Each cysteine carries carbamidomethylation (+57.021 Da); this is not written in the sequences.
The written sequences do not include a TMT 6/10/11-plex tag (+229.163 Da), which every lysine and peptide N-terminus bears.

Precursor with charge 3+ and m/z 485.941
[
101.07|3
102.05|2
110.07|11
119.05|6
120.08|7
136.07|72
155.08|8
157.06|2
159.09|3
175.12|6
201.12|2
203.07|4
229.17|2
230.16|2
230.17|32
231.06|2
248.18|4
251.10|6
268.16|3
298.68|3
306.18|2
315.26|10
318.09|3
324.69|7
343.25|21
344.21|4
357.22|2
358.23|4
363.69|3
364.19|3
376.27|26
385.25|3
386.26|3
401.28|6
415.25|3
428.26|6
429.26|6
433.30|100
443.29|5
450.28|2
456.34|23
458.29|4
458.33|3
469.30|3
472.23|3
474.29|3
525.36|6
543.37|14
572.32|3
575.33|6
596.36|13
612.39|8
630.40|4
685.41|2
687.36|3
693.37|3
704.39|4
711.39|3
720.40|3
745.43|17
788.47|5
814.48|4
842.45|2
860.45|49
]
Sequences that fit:
1. ILSSDDYGK, firm
Mods: only the fixed ones | Formula: C59[13C]8H108N12[15N]2O21 | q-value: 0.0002 | Protein match: Spectrin beta chain (SPTBN1, A0ABI7VQT8) | Protein positions: 660-668 | Taxon: Felis catus | Order not fixed by the main ion series: none
Fragment matches: y_2 433.30, imm(Y) 136.07, b_6 860.45, cleaved tag 230.17, y_1 376.27, b_2 456.34, b_1 343.25, b_5 745.43, b_3 543.37, y_3 596.36, a_1 315.26, b_4-H2O 612.39, b_3-H2O 525.36, b_4 630.40, internal SD 203.07, internal SDD 318.09, y_4-H2O 693.37, y_3^2+ 298.68, y_4 711.39, b_6-H2O 842.45, internal LS 201.12, internal DD 231.06

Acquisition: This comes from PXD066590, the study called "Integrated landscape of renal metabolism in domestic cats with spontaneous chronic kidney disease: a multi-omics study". The sample was taken from Felis catus. For digestion, trypsin was used. Spectra were acquired on Orbitrap Fusion Lumos.